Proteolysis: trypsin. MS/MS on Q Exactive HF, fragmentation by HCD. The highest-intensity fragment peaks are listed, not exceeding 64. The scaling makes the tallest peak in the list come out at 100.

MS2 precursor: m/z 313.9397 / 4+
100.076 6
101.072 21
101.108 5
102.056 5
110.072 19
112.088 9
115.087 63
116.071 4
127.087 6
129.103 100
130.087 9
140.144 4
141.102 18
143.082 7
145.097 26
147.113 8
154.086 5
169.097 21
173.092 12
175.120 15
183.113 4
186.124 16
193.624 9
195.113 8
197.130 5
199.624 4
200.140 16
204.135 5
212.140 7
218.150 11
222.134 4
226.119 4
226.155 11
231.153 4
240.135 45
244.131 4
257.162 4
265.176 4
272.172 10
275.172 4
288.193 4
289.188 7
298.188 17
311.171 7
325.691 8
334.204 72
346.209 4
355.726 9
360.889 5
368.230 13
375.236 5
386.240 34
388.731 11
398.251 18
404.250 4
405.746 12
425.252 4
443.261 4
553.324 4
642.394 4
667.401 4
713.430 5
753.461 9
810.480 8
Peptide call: TAAAKPAAK(cam)PAAK
Certainty: 0.75
Could also be: other, 0.25
Annotated peaks: 147.113 (y1); 218.150 (y2); 289.188 (y3); 145.097 (y3(2+)); 386.240 (y4); 193.624 (y4(2+)); 642.394 (y6); 713.430 (y7); 810.480 (y8); 405.746 (y8(2+)); 360.889 (y11(3+)); 173.092 (b2); 244.131 (b3); 443.261 (b5); 222.134 (b5(2+)); 129.103 (y1-H2O); 130.087 (y1-NH3); 200.140 (y2-H2O); 368.230 (y4-H2O); 226.119 (b3-H2O); 425.252 (b5-H2O); 240.135 (internal-PAA); 101.108 (immonium K)